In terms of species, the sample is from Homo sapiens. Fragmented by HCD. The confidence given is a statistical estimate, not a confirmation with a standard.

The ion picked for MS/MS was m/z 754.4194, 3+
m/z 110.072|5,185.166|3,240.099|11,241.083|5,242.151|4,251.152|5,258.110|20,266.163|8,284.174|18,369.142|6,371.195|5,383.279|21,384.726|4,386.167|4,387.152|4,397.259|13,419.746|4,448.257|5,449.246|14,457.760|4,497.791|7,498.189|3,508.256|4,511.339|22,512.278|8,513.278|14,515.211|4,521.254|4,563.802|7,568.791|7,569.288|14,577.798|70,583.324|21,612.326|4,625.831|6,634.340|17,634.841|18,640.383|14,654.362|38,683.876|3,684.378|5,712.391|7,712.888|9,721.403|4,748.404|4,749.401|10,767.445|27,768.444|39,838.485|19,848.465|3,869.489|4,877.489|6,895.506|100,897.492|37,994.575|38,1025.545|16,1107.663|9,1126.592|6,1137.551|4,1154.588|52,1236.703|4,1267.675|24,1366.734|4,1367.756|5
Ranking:
#1 RLIQEQEQELVGALAADLHK (prob. 99%)
PTMs: none | Monoisotopic mass: 2260.2175 Da | Explained intensity: 92% | Protein: Aldehyde dehydrogenase, dimeric NADP-preferring (ALDH3A1, P30838) | Neutral mass: 2260.236 Da | Order taken from the database: R1-I3, A16-D17, H19-K20
Annotated peaks: 284.174 is y2, 397.259 is y3, 583.324 is y5, 654.362 is y6, 767.445 is y7, 838.485 is y8, 419.746 is y8++, 895.506 is y9, 448.257 is y9++, 994.575 is y10, 497.791 is y10++, 1107.663 is y11, 1236.703 is y12, 383.279 is b3, 511.339 is b4, 640.383 is b5, 768.444 is b6, 384.726 is b6++, 897.492 is b7, 449.246 is b7++, 1025.545 is b8, 513.278 is b8++, 1154.588 is b9, 577.798 is b9++, 1267.675 is b10, 634.340 is b10++, 1366.734 is b11, 683.876 is b11++, 712.391 is b12++, 266.163 is y2-H2O, 877.489 is y9-H2O, 1137.551 is b9-NH3, 568.791 is b9-H2O++, 569.288 is b9-NH3++, 625.831 is b10-NH3++, 869.489 is a7, 1126.592 is a9, 240.099 is int. QE-H2O, 242.151 is int. IQ, 251.152 is int. LH, 258.110 is int. QE, 369.142 is int. EQE-H2O, 371.195 is int. IQE, 386.167 is int. QEQ, 387.152 is int. EQE, 515.211 is int. QEQE, 110.072 is immonium H, 634.841 is b10++ isotope, 684.378 is b11++ isotope, 712.888 is b12++ isotope